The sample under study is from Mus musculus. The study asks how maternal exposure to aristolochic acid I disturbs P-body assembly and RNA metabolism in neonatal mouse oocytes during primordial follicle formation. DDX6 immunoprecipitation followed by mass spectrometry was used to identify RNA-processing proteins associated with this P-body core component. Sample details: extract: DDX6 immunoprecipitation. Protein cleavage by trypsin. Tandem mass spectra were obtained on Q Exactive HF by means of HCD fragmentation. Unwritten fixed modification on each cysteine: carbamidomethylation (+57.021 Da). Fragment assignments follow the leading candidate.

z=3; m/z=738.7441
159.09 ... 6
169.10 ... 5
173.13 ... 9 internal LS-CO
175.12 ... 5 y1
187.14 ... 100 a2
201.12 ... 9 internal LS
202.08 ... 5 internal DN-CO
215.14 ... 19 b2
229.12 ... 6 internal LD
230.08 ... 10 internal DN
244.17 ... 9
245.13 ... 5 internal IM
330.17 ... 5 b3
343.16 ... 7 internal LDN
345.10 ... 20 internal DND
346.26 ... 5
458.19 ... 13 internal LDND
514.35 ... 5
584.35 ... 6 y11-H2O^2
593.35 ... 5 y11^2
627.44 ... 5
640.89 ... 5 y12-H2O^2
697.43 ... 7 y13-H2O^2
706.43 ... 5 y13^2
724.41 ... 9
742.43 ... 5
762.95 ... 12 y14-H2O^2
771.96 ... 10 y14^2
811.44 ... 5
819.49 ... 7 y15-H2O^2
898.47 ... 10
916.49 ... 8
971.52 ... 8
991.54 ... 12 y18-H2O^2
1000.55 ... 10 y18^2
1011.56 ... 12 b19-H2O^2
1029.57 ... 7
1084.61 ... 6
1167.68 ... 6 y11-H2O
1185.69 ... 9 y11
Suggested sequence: TLDNDIMLIKLSSPVTLNAR (confidence 90%)
PTMs: none | Calculated monoisotopic mass: 2213.2090 Da | Precursor mass error: +0.7 ppm | Matched intensity: 77% | Backbone bonds with an ion: 6 of 19 | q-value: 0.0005 | Observed mass: 2213.210 Da | Order not shown by the fragments: T1-L2, N4-I6, K10-A19